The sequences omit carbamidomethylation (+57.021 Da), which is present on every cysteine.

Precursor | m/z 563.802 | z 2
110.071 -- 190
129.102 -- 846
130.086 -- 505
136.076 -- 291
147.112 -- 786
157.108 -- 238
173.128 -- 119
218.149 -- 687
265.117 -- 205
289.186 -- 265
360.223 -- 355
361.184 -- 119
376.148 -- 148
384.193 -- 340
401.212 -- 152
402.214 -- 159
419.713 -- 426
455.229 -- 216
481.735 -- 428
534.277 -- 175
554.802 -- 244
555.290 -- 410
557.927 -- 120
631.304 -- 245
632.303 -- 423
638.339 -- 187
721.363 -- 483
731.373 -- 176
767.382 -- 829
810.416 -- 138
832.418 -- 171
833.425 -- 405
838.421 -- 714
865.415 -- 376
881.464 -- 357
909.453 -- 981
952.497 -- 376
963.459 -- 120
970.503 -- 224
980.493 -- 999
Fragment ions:
129.10 → y1-H2O
130.09 → y1-NH3
147.11 → y1
218.15 → y2
289.19 → y3
360.22 → y4
384.19 → b6 2+
419.71 → b7 2+
455.23 → b8 2+
554.80 → parent-H2O 2+
555.29 → parent-NH3 2+
638.34 → b5
767.38 → b6
838.42 → b7
881.46 → a8
909.45 → b8
952.50 → a9
963.46 → b9-NH3
970.50 → y9
980.49 → b9
Top candidate: RPTPWEAAAK
Confidence: very high, 99%
Other candidates: none in contention
Modified residues: none; Formula: C51H79N15O14; Share of listed intensity explained: 67%; Backbone bonds with an ion: 6 of 9; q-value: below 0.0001; Source protein: Isoform 2 of Synaptopodin-2 (SYNPO2, Q9UMS6-2); Location: 1128-1137; Order not fixed by the main ion series: P2-W5

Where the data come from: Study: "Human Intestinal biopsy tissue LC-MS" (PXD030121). The sample under study is from Homo sapiens. Experimental condition: material: colon biopsy tissue; clinical group: severe ulcerative colitis; treatment: none (no infliximab history). The peptides result from digestion with trypsin. Fragment spectra were generated by HCD and measured on Orbitrap Exploris 480.